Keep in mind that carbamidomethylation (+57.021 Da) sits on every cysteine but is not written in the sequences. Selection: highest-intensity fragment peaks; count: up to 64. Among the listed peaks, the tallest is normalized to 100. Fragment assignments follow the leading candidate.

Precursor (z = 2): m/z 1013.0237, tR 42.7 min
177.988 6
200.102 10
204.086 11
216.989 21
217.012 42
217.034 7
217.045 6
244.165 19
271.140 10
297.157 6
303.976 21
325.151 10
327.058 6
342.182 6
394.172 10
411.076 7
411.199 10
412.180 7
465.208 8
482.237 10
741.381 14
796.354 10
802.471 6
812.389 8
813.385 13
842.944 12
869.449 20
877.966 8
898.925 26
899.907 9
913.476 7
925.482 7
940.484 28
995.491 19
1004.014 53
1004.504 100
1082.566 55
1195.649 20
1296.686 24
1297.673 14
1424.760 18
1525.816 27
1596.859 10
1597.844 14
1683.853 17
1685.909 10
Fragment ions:
y2 244.165
y7 741.381
y8 869.449
y9 940.484
y11 1082.566
y12 1195.649
y13 1296.686
y14 1424.760
y15 1525.816
y16 1596.859
y17 1683.853
y18 2+ 877.966
y19 2+ 913.476
b2 200.102
b3 271.140
b4 342.182
b4-NH3 325.151
b5-H2O 411.199
b5-NH3 412.180
b6-H2O 482.237
b9-H2O 812.389
b9-NH3 813.385
b10-H2O 925.482
p-H2O 2+ 1004.014
p-NH3 2+ 1004.504
Candidates, best first:
  QAAASATQTIAAAQHATSTPK (almost certain)
PTMs: none | Molecular formula: C84H141N27O31 | Protein match: Talin 1 (TLN1, A0AAA9RW41) | Species: Bos taurus

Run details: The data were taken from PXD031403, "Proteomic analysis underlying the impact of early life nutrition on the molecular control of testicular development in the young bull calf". organism=Bos taurus. Recorded for this sample: material: testes parenchyma. Digestion enzyme: trypsin. Run on Q Exactive, fragmented with HCD.